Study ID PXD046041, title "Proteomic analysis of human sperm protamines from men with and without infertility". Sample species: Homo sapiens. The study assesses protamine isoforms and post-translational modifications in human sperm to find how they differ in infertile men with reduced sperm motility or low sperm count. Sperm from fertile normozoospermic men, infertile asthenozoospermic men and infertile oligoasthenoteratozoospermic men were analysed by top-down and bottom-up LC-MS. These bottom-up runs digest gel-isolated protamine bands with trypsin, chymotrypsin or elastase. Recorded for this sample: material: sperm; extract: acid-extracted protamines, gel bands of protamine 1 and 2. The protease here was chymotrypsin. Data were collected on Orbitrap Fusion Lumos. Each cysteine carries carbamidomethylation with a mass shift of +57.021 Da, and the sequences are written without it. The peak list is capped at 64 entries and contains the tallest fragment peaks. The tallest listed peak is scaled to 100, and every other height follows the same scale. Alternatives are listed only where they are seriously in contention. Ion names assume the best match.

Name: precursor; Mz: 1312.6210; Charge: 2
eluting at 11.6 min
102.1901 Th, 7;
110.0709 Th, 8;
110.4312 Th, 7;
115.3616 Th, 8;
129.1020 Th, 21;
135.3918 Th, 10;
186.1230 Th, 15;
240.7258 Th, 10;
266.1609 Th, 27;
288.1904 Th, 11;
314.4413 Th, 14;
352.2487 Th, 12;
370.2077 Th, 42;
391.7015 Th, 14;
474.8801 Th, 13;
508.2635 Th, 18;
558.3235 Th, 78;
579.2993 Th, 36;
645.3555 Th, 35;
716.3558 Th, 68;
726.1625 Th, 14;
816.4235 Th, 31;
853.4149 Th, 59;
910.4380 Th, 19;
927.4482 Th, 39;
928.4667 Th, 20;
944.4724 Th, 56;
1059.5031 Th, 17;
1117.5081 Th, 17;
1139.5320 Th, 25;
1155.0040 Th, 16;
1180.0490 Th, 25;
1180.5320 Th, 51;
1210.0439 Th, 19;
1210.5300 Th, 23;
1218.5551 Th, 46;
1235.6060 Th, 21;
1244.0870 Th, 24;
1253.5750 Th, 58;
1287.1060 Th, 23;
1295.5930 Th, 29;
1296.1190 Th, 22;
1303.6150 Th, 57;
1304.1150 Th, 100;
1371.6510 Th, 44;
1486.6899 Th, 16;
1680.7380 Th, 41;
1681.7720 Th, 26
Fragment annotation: 558.3235 [y6] | 645.3555 [y7 +S] | 816.4235 [y9 +GN] | 944.4724 [y10 +Q] | 1059.5031 [y11 +D] | 1371.6510 [y14 +PSQ] | 1180.0490 [y24++] | 1244.0870 [y25++ +K] | 266.1609 [b2 +HK] | 508.2635 [b5 +GGQ] | 579.2993 [b6 +A] | 716.3558 [b7 +H] | 853.4149 [b8 +H] | 910.4380 [b9 +G] | 1139.5320 [b11 +TQ] | 1253.5750 [b12 +N] | 1680.7380 [b16] | 1218.5551 [b24++] | 927.4482 [y10-NH3] | 1210.0439 [b24-NH3++] | 1303.6150 [precursor-H2O++] | 1304.1150 [precursor-NH3++] | 186.1230 [KG internal] | 370.2077 [PSGK internal] | 110.0709 [imm H]
Match: HKGGQAHHGTQNPSQDQGNSPSGKGL
Certainty: 99%
Chemical formula: C106H166N40O39
Theoretical neutral mass: 2623.2236 Da
Share of listed intensity explained: 71%
Protein: Semenogelin-2 (SEMG2, Q02383)
Protein positions: 130-155
Neutral mass: 2623.227 Da